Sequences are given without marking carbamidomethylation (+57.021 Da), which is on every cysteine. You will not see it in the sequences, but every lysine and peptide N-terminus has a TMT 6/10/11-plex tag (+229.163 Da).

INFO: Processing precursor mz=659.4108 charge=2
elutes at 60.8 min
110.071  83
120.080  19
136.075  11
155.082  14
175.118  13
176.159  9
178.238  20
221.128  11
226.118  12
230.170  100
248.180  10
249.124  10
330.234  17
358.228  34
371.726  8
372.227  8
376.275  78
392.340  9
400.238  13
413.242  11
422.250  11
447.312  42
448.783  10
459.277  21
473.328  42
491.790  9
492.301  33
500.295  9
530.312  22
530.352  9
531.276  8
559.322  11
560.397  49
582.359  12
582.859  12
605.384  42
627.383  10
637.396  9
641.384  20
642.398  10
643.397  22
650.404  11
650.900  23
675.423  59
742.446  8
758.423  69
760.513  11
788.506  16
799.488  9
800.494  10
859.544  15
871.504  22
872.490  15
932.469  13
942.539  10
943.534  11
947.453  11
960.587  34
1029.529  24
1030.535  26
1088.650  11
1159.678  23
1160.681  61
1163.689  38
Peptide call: QTALDIAK
Confidence: secure
Mods: only the fixed ones | Monoisotopic mass: 1316.8069 Da | Bond coverage: 7 of 7 | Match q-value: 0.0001 | Protein match: NAD-capped RNA hydrolase NUDT12 (NUDT12, A0ABI7Z6I1) | Residues: 80-87 | Taxon: Felis catus | Observed mass: 1316.807 Da
Explained peaks: y1 at 376.275, y2 at 447.312, y3 at 560.397, y4 at 675.423, y5 at 788.506, y6 at 859.544, y7 at 960.587, b1 at 358.228, b2 at 459.277, b3 at 530.312, b4 at 643.397, b5 at 758.423, b6 at 871.504, b7 at 942.539, a1 at 330.234, parent-H2O++ at 650.404, parent-NH3++ at 650.900, cleaved tag at 230.170, b7 isotope at 943.534

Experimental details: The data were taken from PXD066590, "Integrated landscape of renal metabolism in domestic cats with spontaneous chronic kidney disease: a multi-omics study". Origin (species): Felis catus. The sample: material: kidney cortex. The sample was digested using trypsin. The spectra were recorded on Orbitrap Fusion Lumos.